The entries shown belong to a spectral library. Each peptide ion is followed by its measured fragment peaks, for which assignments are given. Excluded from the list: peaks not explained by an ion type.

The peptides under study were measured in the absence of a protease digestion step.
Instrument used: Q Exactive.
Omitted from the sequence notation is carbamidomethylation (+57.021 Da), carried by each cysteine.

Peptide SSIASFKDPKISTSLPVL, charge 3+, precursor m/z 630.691
147.076 0.06 [a2]
175.072 0.16 [b2]
231.170 0.17 [y2]
270.145 0.73 [b3-H2O]
288.155 0.32 [b3]
328.223 0.51 [y3]
339.239 0.05 [internal-PKI]
341.182 0.05 [b4-H2O]
359.193 0.28 [b4]
389.202 0.03 [internal-ISTS]
428.215 0.11 [b5-H2O]
446.226 0.04 [b5]
478.230 0.12 [internal-SFKD]
488.251 0.03 [internal-FKDP]
575.282 0.14 [b6-H2O]
593.295 0.05 [b6]
614.351 0.05 [internal-PKISTS]
716.379 0.12 [b14-H2O(2+)]
721.392 0.05 [b7]
725.385 0.15 [b14(2+)]
772.920 0.13 [b15-H2O(2+)]
781.922 0.11 [b15(2+)]
792.957 0.04 [y15-H2O(2+)]
818.402 0.09 [b8-H2O]
836.415 1.00 [b8]
1061.562 0.09 [b10]
1174.647 0.15 [b11]
Assignment confidence: 0.99

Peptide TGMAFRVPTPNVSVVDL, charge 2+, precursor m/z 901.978
159.076 0.04 [b2]
159.113 0.15 [internal-VS-CO]
169.098 0.04 [internal-VS-H2O]
187.108 0.23 [internal-VS]
212.103 0.37 [internal-PN]
215.103 0.16 [internal-VD]
247.129 0.19 [y2]
286.175 0.06 [internal-VSV]
290.117 0.22 [b3]
311.171 0.28 [internal-PNV]
346.197 0.07 [y3]
361.154 0.05 [b4]
410.203 0.06 [internal-PTPN]
497.272 0.07 [internal-PNVSV]
509.272 0.05 [internal-PTPNV]
586.796 0.23 [b11(2+)]
636.333 0.30 [b12(2+)]
664.327 0.35 [b6]
670.843 0.31 [b13-H2O(2+)]
679.850 0.06 [b13(2+)]
735.396 0.25 [a7]
763.393 0.59 [b7]
860.448 0.07 [b8]
933.496 0.15 [a9]
961.492 1.00 [b9]
1172.589 0.21 [b11]
1243.667 0.27 [a12]
1271.657 0.23 [b12]
1340.674 0.17 [b13-H2O]
1358.686 0.16 [b13]
1429.757 0.28 [a14]
1457.762 0.23 [b14]
Assignment confidence: 0.99